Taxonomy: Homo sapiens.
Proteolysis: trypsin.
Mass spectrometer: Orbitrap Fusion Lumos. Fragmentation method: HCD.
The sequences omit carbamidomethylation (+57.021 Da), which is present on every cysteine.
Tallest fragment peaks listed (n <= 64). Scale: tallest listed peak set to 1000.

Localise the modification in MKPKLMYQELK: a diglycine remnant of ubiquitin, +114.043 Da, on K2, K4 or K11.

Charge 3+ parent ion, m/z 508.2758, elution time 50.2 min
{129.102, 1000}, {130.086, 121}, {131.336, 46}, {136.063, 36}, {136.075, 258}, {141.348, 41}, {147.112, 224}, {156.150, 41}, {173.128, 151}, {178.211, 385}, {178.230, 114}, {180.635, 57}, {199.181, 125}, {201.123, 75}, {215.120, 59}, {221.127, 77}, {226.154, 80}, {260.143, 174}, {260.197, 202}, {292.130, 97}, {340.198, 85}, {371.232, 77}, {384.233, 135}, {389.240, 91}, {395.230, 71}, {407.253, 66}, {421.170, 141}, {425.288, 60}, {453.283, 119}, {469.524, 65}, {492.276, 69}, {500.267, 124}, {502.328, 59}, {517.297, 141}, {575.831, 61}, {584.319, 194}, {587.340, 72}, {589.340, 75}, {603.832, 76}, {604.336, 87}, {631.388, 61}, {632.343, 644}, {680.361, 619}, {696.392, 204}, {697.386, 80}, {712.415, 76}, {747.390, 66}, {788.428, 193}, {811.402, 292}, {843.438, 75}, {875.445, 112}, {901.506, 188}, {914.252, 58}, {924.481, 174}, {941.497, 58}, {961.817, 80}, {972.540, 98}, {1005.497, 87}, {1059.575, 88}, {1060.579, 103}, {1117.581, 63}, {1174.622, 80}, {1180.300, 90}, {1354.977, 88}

The signal assigned to b2 at 260.143 and y9++ at 632.343 is compatible with K4 and not with K2. The evidence from y1 at 147.112, y5 at 680.361 and y6 at 811.402 fits K4 and not K11. MKPK[GG]LMYQELK, modified at K4.

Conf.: 99%
Fragment ions: y1 147.112 | y2 260.197 | y3 389.240 | y4 517.297 | y5 680.361 | y6 811.402 | y7 924.481 | y9++ 632.343 | y10++ 696.392 | b2 260.143 | b5 712.415 | y1-H2O 129.102 | y1-NH3 130.086 | y3-H2O 371.232 | y4-NH3 500.267 | YQE internal 421.170 | PK[GG]L internal 453.283 | PK[GG]LM internal 584.319 | PK[GG]LMY internal 747.390 | PK[GG]LMYQ internal 875.445 | immonium Y 136.075